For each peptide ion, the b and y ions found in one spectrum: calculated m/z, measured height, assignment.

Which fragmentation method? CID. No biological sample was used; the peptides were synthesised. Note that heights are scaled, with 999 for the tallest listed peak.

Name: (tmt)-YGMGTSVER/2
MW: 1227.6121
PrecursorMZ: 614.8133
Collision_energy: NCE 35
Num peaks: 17
175.119 110 y1
304.162 30 y2
393.234 290 b1
403.230 50 y3
418.700 10 y8 2+
450.255 170 b2
490.262 60 y4
581.295 250 b3
591.310 80 y5
638.317 120 b4
648.331 220 y6
739.365 200 b5
779.372 120 y7
826.397 400 b6
836.393 679 y8
925.465 450 b7
1054.508 999 b8

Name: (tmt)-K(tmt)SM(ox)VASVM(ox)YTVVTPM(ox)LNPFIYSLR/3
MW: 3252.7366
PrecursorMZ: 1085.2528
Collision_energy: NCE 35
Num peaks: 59
375.235 20 y3
460.786 10 b4 2+
496.304 20 b5 2+
505.277 10 y8 2+
538.298 90 y4
539.820 20 b6 2+
587.428 30 b1
589.354 50 b7 2+
635.337 10 y10 2+
651.382 50 y5
662.872 80 b8 2+
674.460 10 b2
683.863 130 y11 2+
734.387 120 y12 2+
744.404 130 b9 2+
783.921 30 y13 2+
794.928 310 b10 2+
798.451 40 y6
821.496 40 b3
833.455 30 y14 2+
844.462 450 b11 2+
883.979 20 y15 2+
893.996 669 b12 2+
895.504 280 y7
920.564 50 b4
944.520 919 b13 2+
965.511 20 y16 2+
991.601 40 b5
993.046 20 b14 2+
1009.547 200 y8
1039.028 40 y17 2+
1066.564 150 b15 2+
1122.631 110 y9
1132.079 10 y19 2+
1167.597 10 y20 2+
1177.702 60 b7
1180.127 200 b17 2+
1217.131 10 y21 2+
1228.654 20 b18 2+
1269.666 50 y10
1290.649 20 y22 2+
1302.188 20 b19 2+
1324.737 30 b8
1334.165 10 y23 2+
1358.730 180 b20 2+
1366.719 999 y11
1440.262 70 b21 2+
1467.766 569 y12
1483.778 30 b22 2+
1487.800 10 b9
1540.320 70 b23 2+
1566.835 390 y13
1588.848 20 b10
1665.903 60 y14
1687.916 40 b11
1766.951 40 y15
1786.985 80 b12
1888.032 100 b13
1930.014 20 y16

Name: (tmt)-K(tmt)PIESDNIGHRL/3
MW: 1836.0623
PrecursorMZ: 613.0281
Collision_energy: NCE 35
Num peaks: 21
294.218 324 b1 2+
342.744 27 b2 2+
399.286 108 b3 2+
425.262 54 y3
463.807 432 b4 2+
482.283 189 y4
507.323 81 b5 2+
564.837 999 b6 2+
577.302 54 y10 2+
587.428 324 b1
595.367 189 y5
621.858 378 b7 2+
625.828 108 y11 2+
678.400 216 b8 2+
706.911 324 b9 2+
709.410 594 y6
775.441 135 b10 2+
824.437 54 y7
911.469 162 y8
1040.512 81 y9
1250.649 243 y11

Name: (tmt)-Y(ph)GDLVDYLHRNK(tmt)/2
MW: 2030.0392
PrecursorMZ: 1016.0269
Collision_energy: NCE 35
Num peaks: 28
376.276 80 y1
473.200 70 b1
490.319 60 y2
530.221 70 b2
587.830 10 y7 2+
645.248 470 b3
646.420 170 y3
693.321 40 b9 2+
751.420 40 y10 2+
758.332 80 b4
771.371 50 b10 2+
779.931 60 y11 2+
783.479 170 y4
828.393 220 b11 2+
857.401 150 b5
896.563 120 y5
972.428 999 b6
1059.626 929 y6
1135.491 60 b7
1174.653 130 y7
1248.575 80 b8
1273.721 40 y8
1385.634 50 b9
1386.806 390 y9
1501.832 20 y10
1541.735 40 b10
1558.854 50 y11
1655.778 20 b11